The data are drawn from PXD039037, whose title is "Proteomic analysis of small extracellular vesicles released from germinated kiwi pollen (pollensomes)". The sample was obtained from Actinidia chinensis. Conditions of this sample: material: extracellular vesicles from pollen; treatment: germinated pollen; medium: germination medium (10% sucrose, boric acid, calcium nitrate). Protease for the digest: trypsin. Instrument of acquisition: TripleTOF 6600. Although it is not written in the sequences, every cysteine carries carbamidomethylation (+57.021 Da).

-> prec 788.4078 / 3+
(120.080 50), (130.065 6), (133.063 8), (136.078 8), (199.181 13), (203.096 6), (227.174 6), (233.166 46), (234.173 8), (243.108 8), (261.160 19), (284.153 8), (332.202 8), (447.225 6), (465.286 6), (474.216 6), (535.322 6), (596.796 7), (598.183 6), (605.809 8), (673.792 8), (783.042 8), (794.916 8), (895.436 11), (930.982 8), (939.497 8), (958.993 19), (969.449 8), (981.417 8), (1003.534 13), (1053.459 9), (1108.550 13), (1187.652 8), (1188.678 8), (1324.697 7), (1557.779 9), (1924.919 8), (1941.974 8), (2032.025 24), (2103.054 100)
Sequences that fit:
1. FLADGSALYTHALGLELDLSEK [fairly confident, 90%]
Modified residues: none | Molecular formula: C107H167N25O35 | Calculated mass: 2362.2056 Da | Share of listed intensity explained: 59% | Bond coverage: 7 of 21 | Precursor neutral mass: 2362.202 Da
Ion assignments:
(120.080 50) = imm. F, (130.065 6) = ?, (133.063 8) = ?, (136.078 8) = imm. Y, (199.181 13) = ?, (203.096 6) = ?, (227.174 6) = ?, (233.166 46) = a2+, (234.173 8) = ?, (243.108 8) = ?, (261.160 19) = b2+, (284.153 8) = ?, (332.202 8) = b3+, (447.225 6) = b4+, (465.286 6) = ?, (474.216 6) = ?, (535.322 6) = ?, (596.796 7) = ?, (598.183 6) = ?, (605.809 8) = ?, (673.792 8) = ?, (783.042 8) = ?, (794.916 8) = y14++, (895.436 11) = ?, (930.982 8) = ?, (939.497 8) = ?, (958.993 19) = y18++, (969.449 8) = ?, (981.417 8) = ?, (1003.534 13) = y9+, (1053.459 9) = ?, (1108.550 13) = ?, (1187.652 8) = y11+, (1188.678 8) = ?, (1324.697 7) = y12+, (1557.779 9) = ?, (1924.919 8) = ?, (1941.974 8) = ?, (2032.025 24) = y19+, (2103.054 100) = y20+